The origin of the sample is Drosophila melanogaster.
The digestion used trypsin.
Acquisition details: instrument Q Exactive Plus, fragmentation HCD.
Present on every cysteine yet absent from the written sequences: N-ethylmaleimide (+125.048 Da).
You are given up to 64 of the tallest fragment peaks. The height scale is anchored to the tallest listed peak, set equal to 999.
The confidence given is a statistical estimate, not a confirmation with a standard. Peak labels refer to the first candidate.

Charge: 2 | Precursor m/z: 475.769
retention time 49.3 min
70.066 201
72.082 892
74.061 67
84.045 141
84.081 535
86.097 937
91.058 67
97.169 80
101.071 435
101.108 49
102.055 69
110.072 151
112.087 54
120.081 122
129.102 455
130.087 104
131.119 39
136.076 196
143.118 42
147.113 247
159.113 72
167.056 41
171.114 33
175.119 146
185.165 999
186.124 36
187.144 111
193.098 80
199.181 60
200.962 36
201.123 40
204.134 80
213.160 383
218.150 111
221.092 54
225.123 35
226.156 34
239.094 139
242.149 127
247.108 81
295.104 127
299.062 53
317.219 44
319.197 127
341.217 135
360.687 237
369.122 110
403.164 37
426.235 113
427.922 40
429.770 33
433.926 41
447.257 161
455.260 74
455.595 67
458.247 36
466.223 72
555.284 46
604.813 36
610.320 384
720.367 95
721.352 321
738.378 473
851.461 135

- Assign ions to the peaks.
  147.113 y1 +K, 218.150 y2 +A, 319.197 y3 +T, 447.257 y5 +GA, 610.320 y6 +Y, 738.378 y7 +Q, 851.461 y8 +L, 426.235 y8++, 213.160 b2 +VL, 341.217 b3 +Q, 129.102 y1-H2O, 130.087 y1-NH3, 201.123 y2-NH3, 720.367 y7-H2O, 721.352 y7-NH3, 360.687 y7-H2O++, 185.165 a2, 193.098 internal YG-CO, 221.092 internal YG, 242.149 internal LQ, 72.082 imm V, 74.061 imm T, 84.045 imm Q-NH3, 84.081 imm K-NH3, 86.097 imm L/I, 101.071 imm Q, 101.108 imm K, 136.076 imm Y

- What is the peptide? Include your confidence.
  VLQYGATAK (0.99)

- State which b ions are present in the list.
  b2 and b3.

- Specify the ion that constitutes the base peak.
  The peak at m/z 185.165 belongs to a2, i.e. the first 2 residues (VL), charge 1+, minus CO.